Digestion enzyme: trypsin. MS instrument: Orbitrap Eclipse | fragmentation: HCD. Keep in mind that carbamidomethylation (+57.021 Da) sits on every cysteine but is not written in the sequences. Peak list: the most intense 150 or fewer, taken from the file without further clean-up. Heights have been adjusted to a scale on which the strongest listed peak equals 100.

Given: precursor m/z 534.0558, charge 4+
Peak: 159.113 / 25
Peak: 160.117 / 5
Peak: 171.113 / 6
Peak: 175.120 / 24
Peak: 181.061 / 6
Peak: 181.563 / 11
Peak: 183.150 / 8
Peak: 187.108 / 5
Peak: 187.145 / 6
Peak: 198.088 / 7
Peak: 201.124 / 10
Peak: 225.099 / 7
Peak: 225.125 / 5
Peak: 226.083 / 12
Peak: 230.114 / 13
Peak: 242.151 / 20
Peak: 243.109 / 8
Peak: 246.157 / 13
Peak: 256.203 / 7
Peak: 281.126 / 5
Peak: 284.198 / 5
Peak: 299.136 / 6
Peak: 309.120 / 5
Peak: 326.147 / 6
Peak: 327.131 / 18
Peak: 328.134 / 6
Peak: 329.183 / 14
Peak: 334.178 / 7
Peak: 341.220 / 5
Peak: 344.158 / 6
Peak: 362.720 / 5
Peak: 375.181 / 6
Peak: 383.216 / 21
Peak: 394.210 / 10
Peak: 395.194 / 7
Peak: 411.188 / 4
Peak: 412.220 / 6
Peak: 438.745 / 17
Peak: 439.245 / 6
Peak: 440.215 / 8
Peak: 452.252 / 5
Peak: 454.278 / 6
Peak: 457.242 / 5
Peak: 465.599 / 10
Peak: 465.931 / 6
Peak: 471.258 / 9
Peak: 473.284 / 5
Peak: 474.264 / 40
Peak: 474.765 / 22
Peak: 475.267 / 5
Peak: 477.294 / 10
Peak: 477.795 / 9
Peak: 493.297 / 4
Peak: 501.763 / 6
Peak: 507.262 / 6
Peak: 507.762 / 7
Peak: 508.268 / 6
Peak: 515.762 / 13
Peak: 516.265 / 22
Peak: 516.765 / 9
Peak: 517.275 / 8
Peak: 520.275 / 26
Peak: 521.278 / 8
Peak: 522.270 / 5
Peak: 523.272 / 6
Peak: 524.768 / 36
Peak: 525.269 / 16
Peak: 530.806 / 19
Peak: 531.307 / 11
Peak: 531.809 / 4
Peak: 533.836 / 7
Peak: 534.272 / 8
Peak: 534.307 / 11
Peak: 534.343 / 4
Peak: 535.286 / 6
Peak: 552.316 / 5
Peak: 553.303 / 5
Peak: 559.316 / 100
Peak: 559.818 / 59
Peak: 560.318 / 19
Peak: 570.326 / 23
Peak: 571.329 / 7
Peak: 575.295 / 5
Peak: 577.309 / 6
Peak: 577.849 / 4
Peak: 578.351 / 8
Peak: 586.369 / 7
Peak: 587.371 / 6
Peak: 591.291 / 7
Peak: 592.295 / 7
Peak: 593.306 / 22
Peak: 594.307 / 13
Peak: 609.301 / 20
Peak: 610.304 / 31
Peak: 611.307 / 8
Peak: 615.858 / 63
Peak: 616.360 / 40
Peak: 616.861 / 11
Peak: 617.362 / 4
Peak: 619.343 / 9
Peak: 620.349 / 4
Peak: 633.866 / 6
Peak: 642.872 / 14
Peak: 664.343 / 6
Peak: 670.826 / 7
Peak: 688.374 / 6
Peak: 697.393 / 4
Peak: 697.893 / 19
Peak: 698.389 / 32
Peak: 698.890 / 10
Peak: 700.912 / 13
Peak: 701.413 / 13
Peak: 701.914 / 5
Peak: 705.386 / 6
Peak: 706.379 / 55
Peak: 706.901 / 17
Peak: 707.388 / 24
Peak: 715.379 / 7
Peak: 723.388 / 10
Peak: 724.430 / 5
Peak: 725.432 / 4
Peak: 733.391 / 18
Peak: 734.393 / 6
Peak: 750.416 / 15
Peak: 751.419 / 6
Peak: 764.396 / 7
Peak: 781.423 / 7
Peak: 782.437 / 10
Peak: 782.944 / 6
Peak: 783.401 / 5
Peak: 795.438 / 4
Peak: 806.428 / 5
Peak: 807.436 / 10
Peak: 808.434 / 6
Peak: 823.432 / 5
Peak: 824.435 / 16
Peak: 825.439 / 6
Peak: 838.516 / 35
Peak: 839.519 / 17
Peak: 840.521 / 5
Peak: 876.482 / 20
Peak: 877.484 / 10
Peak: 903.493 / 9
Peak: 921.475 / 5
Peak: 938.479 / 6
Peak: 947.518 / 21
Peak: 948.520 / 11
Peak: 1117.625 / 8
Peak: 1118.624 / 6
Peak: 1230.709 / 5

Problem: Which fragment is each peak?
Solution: internal SV-CO at 159.11, internal SV-CO M+1 at 160.12, internal LG at 171.11, y1 at 175.12, internal SV at 187.11, b2-NH3 at 225.13, internal QT at 230.11, b2 at 242.15, y2 at 246.16, internal K(ac)L-CO at 256.20, internal K(ac)L at 284.20, internal TQV at 329.18, internal YK(ac) at 334.18, internal K(ac)LG at 341.22, y3 at 383.22, y7 2+ at 438.75, y7 2+ M+1 at 439.25, b7 2+ at 452.25, internal QTQV at 457.24, b4 at 471.26, y8 2+ at 474.26, y8 2+ M+1 at 474.77, y8 2+ M+2 at 475.27, y4 at 520.28, y4 M+1 at 521.28, y9 2+ at 530.81, y9 2+ M+1 at 531.31, y9 2+ M+2 at 531.81, b5-H2O at 552.32, b5-NH3 at 553.30, y10 2+ at 559.32, y10 2+ M+1 at 559.82, y10 2+ M+2 at 560.32, b5 at 570.33, b5 M+1 at 571.33, y11 2+ at 615.86, y11 2+ M+1 at 616.36, y11 2+ M+2 at 616.86, y11 2+ M+3 at 617.36, y5 at 619.34, y5 M+1 at 620.35, y12 2+ at 700.91, y12 2+ M+1 at 701.41, y12 2+ M+2 at 701.91, y6 at 706.38, y6 M+1 at 707.39, b6-H2O at 715.38, b6 at 733.39, b6 M+1 at 734.39, y13 2+ at 782.44, y13 2+ M+1 at 782.94, y7 at 876.48, y7 M+1 at 877.48, b7 at 903.49, y8 at 947.52, y8 M+1 at 948.52, y10 at 1117.63, y10 M+1 at 1118.62, y11 at 1230.71

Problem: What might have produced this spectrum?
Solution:
1) LQTQVYK(ac)LGLAK(ac)SVHHAR [90%]

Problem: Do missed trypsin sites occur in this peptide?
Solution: Count: 0.

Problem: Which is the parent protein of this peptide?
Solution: Small ribosomal subunit protein uS4A (RPS9A, O13516), residues 109 to 126; the same sequence is also encoded elsewhere (other genes: 1).

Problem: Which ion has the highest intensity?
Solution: m/z 559.316 is assigned as y10 2+, that is, the last 10 residues (GLAKSVHHAR), charge 2+.

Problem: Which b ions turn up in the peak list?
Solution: b2, b4, b5, b6 and b7.